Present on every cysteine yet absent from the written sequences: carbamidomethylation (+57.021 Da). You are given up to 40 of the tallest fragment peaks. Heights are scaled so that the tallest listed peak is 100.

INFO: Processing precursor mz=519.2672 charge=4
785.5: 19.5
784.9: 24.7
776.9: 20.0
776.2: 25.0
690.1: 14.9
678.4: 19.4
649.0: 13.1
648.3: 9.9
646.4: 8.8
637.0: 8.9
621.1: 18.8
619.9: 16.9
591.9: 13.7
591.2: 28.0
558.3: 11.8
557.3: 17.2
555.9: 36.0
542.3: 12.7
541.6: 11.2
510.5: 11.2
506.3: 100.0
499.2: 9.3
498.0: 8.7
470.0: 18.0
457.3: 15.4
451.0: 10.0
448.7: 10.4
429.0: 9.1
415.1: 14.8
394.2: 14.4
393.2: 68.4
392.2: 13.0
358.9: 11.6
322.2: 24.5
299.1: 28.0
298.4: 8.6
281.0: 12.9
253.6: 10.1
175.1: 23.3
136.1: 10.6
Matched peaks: 175.1 is y1; 322.2 is y2; 393.2 is y3; 506.3 is y4; 678.4 is y6; 392.2 is b6²⁺; 448.7 is b7²⁺; 555.9 is b9²⁺; 619.9 is b11²⁺; 648.3 is b12²⁺; 784.9 is b15²⁺; 646.4 is b5 or y13²⁺; 136.1 is immonium Y; 394.2 is y3 isotope
Match: TRPYQHLDVAGGTGDIAFR
Probability correct: 0.99
Runners-up: none in contention
PTMs: none
Formula: C91H140N28O28
Theoretical neutral mass: 2073.0392 Da
Explained intensity: 50%
Cleavages seen: 10 of 18
Measured neutral mass: 2073.040 Da

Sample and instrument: The sample comes from Methylorubrum extorquens PA1. Sample conditions: strain: PA1; material: bacterial cells; setting: in planta (Arabidopsis thaliana phyllosphere). The digest was prepared with trypsin. Instrument = Orbitrap Fusion; fragmentation = HCD. Low-resolution MS/MS; allow 0.5 m/z on fragment masses.